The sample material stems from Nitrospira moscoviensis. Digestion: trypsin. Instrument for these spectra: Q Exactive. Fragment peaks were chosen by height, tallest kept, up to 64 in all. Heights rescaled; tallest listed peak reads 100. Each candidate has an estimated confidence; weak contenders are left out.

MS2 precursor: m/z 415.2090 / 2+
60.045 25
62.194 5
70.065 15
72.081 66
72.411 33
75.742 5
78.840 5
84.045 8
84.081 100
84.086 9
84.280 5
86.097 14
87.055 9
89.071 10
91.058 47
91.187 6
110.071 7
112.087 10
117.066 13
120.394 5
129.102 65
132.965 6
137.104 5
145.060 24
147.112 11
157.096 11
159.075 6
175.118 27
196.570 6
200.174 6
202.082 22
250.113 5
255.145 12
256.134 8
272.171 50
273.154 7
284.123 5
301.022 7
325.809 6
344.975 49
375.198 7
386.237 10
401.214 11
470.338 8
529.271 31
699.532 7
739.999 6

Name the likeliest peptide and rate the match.
SGGVQEPR
Certainty: 99%
Competing matches: -

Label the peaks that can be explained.
175.12 = y1; 272.17 = y2; 401.21 = y3; 529.27 = y4; 145.06 = b2; 202.08 = b3; 255.15 = y2-NH3; 256.13 = y4-H2O 2+; 60.05 = a1; 117.07 = a2; 70.07 = imm P; 72.08 = imm V; 84.05 = imm E-H2O; 112.09 = imm R-NH3